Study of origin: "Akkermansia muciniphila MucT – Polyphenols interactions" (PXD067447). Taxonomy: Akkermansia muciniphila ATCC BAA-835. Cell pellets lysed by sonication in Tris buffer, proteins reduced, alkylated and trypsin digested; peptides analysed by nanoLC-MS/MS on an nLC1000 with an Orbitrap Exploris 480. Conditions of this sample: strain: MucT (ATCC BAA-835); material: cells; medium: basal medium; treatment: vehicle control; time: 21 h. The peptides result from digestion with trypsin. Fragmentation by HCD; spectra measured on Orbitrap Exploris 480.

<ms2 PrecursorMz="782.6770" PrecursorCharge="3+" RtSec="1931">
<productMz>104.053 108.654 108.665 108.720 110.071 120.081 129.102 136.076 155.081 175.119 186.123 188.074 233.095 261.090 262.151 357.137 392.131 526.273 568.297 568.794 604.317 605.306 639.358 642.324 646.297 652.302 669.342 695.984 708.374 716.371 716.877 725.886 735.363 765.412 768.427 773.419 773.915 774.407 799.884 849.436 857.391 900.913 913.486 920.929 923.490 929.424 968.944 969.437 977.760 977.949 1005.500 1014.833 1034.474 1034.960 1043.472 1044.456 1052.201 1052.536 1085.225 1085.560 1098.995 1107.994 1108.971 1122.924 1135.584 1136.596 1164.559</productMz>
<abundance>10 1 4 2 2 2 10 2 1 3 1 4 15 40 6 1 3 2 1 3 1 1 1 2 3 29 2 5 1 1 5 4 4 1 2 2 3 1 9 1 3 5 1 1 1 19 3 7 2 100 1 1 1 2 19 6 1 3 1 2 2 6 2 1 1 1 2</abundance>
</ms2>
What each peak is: 175.119 y_1, 262.151 y_2, 849.436 y_7, 568.794 y_9^2, 642.324 y_10^2, 735.363 y_11^2, 799.884 y_12^2, 857.391 y_13^2, 900.913 y_14^2, 929.424 y_15^2, 977.949 y_16^2, 652.302 y_16^3, 1043.472 y_17^2, 695.984 y_17^3, 1107.994 y_18^2, 261.090 b_2, 392.131 b_3, 968.944 y_16-18^2, 969.437 y_16-17^2, 1034.474 y_17-18^2, 1034.960 y_17-17^2, 1098.995 y_18-18^2, 233.095 a_2, 155.081 internal PG, 104.053 immonium M, 120.081 immonium F
Hits:
1. MEMPGSDEWFMRQAMKESR 0.99
Modifications: none
Calculated mass: 2345.0061 Da
Share of listed intensity explained: 77%
Backbone bonds with an ion: 13 of 18
Protein: tRNA-specific adenosine deaminase (tadA, B2UR34)
Protein positions: 7-25
Neutral mass: 2345.009 Da
Order not shown by the fragments: M11-R12, Q13-E17